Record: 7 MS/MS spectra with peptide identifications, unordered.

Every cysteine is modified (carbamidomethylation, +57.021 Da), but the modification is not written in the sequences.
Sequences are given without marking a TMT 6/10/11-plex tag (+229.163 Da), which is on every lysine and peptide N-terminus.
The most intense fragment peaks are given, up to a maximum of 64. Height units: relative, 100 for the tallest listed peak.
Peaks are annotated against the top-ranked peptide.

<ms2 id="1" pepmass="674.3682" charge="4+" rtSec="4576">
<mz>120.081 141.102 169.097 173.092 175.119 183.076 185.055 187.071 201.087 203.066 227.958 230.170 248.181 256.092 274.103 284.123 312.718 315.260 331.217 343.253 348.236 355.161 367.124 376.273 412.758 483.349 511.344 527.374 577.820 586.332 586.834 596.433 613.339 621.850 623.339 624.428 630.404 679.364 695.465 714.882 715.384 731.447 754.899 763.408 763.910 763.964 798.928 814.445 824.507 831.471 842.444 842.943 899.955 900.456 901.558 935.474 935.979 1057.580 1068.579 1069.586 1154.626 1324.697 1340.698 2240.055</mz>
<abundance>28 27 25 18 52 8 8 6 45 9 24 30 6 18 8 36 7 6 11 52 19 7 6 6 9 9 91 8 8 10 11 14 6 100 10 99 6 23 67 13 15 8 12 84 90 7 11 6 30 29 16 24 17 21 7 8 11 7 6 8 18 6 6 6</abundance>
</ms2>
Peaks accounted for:
120.081 immonium F
141.102 internal-PA-28
169.097 internal-PA
173.092 internal-AE-28
175.119 y1
183.076 internal-AE-18
185.055 internal-DS-18
187.071 internal-AD
201.087 internal-AE
203.066 internal-DS
230.170 tag ion
256.092 internal-ADS-18
274.103 internal-ADS
284.123 internal-PAD
315.260 a1
343.253 b1
355.161 internal-APAD
483.349 a3
511.344 b3
577.820 y10-17^2+
586.332 y10^2+
586.834 y10^2+ iso1
596.433 a4
613.339 y11-17^2+
621.850 y11^2+
624.428 b4
679.364 y12^2+
695.465 b5
714.882 y13^2+
715.384 y13^2+ iso1
754.899 y14-17^2+
763.408 y14^2+
763.910 y14^2+ iso1
798.928 y15^2+
814.445 y7-17
824.507 b6
831.471 y7
842.444 y16^2+
842.943 y16^2+ iso1
899.955 y17^2+
900.456 y17^2+ iso1
935.474 y18^2+
935.979 y18^2+ iso1
1057.580 y9-17
1154.626 y10-17
1340.698 y12-17
Sequences that fit: {"LPAIAEADSAPADAPSRPLGIFER picked at isotope +1": 0.99}
Elemental formula: C117[13C]4H194N31[15N]O37

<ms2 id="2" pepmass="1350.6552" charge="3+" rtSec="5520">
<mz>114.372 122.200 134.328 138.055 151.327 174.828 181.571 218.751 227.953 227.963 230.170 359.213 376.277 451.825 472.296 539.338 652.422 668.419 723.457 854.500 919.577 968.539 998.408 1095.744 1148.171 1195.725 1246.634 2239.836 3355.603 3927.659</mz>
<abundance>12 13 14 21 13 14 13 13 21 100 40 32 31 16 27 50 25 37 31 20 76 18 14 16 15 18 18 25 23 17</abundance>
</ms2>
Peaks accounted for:
230.170 tag ion
359.213 b1
376.277 y1
472.296 b2
539.338 y2
652.422 y3
668.419 b4
723.457 y4
854.500 b5
919.577 y6
968.539 b6
1195.725 y8
1246.634 b8
Sequences that fit: {"ELPVWNYDGSSCYQAEGSNSDTYLYPVAIYK picked at isotope +2": 0.85, "something unlisted": 0.15}
Elemental formula: C178[13C]8H269N39[15N]2O58S

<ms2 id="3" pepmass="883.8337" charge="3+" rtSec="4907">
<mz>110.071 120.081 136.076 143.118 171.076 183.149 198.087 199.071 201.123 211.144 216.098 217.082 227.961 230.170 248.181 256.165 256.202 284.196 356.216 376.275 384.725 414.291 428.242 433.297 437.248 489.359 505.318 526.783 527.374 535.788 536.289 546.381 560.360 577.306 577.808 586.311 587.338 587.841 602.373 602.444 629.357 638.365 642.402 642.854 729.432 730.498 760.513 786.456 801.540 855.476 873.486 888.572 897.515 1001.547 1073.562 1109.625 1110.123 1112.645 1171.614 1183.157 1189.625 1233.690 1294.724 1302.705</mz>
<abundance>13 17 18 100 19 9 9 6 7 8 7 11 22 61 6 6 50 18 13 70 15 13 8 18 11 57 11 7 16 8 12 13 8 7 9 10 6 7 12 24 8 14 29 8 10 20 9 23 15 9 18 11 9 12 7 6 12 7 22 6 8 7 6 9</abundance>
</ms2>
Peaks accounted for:
230.170 tag ion
376.275 y1
414.291 b2
489.359 y2
527.374 b3
602.444 y3
642.402 b4
729.432 b5
730.498 y4
786.456 b6
801.540 y5
855.476 b7-18
873.486 b7
888.572 y6
1001.547 b8
1171.614 b10-18
1189.625 b10
1233.690 y9
1302.705 b11
Sequences that fit: {"ALIDSGSQSTIISEESAQILK picked at isotope +1": 0.99}
Elemental formula: C109[13C]8H200N26[15N]2O40; From protein: ORF (ORF, Q8I7Q1); Protein positions: 534-554

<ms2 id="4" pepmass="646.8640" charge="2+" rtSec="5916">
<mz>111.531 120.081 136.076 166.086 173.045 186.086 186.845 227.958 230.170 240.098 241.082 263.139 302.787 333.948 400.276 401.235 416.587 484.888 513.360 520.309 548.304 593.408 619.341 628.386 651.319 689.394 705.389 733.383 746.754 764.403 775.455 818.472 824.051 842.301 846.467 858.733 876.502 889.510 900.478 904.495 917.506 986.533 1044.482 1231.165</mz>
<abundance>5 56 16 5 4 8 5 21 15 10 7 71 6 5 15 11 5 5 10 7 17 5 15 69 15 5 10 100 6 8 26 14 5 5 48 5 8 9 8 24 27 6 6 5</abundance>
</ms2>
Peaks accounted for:
120.081 immonium F
166.086 y1
186.086 internal-AN
230.170 tag ion
263.139 y2
401.235 b2
520.309 a3
548.304 b3
619.341 b4
705.389 a5
733.383 b5
818.472 a6
846.467 b6
889.510 a7
900.478 b7-17
917.506 b7
Sequences that fit: {"NGFANLALPF": 0.99}
Elemental formula: C59[13C]4H94N13[15N]O15; From protein: E1 ubiquitin-activating enzyme (Uba1, Q8T0L3); Protein positions: 1063-1072

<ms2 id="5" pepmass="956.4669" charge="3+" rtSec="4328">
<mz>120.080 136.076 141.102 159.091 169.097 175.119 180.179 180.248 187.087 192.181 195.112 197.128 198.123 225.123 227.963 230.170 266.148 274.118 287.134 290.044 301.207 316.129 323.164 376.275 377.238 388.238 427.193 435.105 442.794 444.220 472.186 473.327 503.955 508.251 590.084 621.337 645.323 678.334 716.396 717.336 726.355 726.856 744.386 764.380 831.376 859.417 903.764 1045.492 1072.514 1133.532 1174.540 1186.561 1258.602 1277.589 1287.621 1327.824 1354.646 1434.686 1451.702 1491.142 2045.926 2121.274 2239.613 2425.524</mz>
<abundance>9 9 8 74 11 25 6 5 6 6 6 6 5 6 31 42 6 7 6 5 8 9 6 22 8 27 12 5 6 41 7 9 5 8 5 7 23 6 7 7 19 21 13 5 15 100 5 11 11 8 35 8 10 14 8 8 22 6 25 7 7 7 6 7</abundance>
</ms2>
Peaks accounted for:
141.102 internal-PA-28
159.091 immonium W
169.097 internal-PA
175.119 y1
195.112 internal-PP
230.170 tag ion
266.148 internal-PPA
301.207 b1
316.129 internal-WE
388.238 b2
427.193 y4-17
444.220 y4
472.186 internal-PCVD
508.251 y9^2+
645.323 b4
716.396 a5
717.336 y6
726.355 y14^2+
726.856 y14^2+ iso1
744.386 b5
831.376 y7
859.417 b6
1045.492 b7
1072.514 y10
1174.540 b8
1186.561 y11
1287.621 b9
1354.646 y13
1434.686 y14-17
1451.702 y14
Sequences that fit: {"ASPCVDWELQPPANGAINCLPGDR picked at isotope +1": 0.99}
Elemental formula: C120[13C]4H193N34[15N]O39S2; From protein: Uninflatable, isoform C (uif, E1JHA6); Protein positions: 1633-1656

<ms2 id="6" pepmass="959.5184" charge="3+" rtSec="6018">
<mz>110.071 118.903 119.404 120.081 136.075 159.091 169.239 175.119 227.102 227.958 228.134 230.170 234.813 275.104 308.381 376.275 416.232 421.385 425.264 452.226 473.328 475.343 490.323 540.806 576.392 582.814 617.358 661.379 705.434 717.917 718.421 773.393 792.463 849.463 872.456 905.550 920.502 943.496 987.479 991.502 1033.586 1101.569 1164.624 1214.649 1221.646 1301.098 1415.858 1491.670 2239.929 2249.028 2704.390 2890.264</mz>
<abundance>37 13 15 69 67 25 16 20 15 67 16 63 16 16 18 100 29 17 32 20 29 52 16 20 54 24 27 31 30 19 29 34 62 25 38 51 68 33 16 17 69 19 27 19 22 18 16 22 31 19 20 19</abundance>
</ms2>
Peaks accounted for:
120.081 immonium F
136.075 immonium Y
230.170 tag ion
376.275 y1
475.343 y2
490.323 b2
576.392 y3
705.434 y4
792.463 y5
849.463 b6
905.550 y6
920.502 b7
1033.586 b8
1164.624 b9
1221.646 b10
Sequences that fit: {"FLQSSGALMGSEYGLSILSETVK picked at isotope +1": 0.90}
Elemental formula: C123[13C]8H213N27[15N]2O40S; From protein: Nuclear pore complex protein Nup160 homolog (Nup160, Q9VKJ3); Protein positions: 658-680

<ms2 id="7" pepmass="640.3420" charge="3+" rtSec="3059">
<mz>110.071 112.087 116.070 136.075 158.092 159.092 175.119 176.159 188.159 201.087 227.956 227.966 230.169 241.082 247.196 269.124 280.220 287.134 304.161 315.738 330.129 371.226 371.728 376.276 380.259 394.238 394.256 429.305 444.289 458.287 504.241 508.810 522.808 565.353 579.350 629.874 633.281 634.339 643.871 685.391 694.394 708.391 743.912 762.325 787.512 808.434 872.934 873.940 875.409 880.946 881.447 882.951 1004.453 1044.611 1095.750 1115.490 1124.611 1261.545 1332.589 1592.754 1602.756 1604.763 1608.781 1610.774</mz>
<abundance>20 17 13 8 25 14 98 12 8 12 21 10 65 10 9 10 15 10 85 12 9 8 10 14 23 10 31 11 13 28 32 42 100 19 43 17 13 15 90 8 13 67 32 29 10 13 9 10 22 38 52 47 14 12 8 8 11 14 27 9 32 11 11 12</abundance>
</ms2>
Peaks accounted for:
112.087 immonium R-17
158.092 y1-17
175.119 y1
201.087 internal-AQ[Deamidated]
230.169 tag ion
287.134 y2-17
304.161 y2
330.129 internal-EEA
394.256 b3^2+
458.287 b4^2+
504.241 y4
522.808 b5^2+
579.350 b6^2+
633.281 y5
634.339 p-18^3+
643.871 b7^2+
708.391 b8^2+
743.912 b9^2+
762.325 y6
787.512 b3
808.434 b10^2+
875.409 y7
1004.453 y8
1044.611 b5
1115.490 y9-17
1261.545 y10
1332.589 y11
Sequences that fit: {"KAQ[Deamidated]QELEEAEER": 0.98}
Elemental formula: C75[13C]8H137N19[15N]2O30

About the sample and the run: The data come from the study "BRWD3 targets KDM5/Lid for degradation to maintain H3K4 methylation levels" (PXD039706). This sample is of Drosophila melanogaster origin. The study asks how the Cul4-DDB1 substrate receptor BRWD3 controls H3K4 methylation in Drosophila. Anti-HA immunoprecipitates from embryos expressing BRWD3-HA and from Oregon-R control embryos (three biological replicates each) were TMT-labelled, pooled and analysed together to find BRWD3 interactors. Sample conditions: material: embryos; time: 18-24 h after egg laying; extract: anti-HA immunoprecipitation; mixed conditions: BRWD3-HA IP and Oregon-R control IP, 3 replicates each. Proteolysis was carried out with trypsin. Instrument = Orbitrap Fusion; fragmentation = HCD.